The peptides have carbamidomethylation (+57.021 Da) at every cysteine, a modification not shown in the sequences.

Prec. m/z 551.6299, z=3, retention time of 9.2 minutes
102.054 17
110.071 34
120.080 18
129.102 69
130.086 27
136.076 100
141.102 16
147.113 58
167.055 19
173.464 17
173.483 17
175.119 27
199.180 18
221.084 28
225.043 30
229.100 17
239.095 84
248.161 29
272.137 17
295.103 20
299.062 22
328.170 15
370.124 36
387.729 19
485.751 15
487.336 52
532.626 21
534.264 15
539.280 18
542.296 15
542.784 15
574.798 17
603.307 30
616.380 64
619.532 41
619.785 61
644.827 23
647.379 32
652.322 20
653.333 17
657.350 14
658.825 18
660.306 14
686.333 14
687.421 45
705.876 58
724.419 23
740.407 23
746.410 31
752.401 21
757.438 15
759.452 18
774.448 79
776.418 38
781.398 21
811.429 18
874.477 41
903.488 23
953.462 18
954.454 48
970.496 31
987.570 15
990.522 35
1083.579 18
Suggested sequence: K[+114.0429]PMVLGHEAAGTVTK
Probability: 99%
Elemental formula: C71H121N21O22S
Monoisotopic mass: 1651.8716 Da
Backbone bonds with an ion: 12 of 14
From protein: Sorbitol dehydrogenase (Sord, Q64442)
Species: Mus musculus
Neutral mass: 1651.868 Da
Stretches of unproven order: M3-V4, T12-V13
Assignments:
147.11: y1
248.16: y2
647.38: y7
776.42: y8
970.50: y10
485.75: y10++
1083.58: y11
542.30: y11++
657.35: y13++
705.88: y14++
740.41: b6
539.28: b9++
574.80: b10++
603.31: b11++
129.10: y1-H2O
130.09: y1-NH3
953.46: y10-NH3
644.83: b12-H2O++
328.17: int PMV
102.05: imm. E
110.07: imm. H

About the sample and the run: Source organism: Mus musculus. Digested with trypsin. These are HCD spectra acquired on Orbitrap Fusion.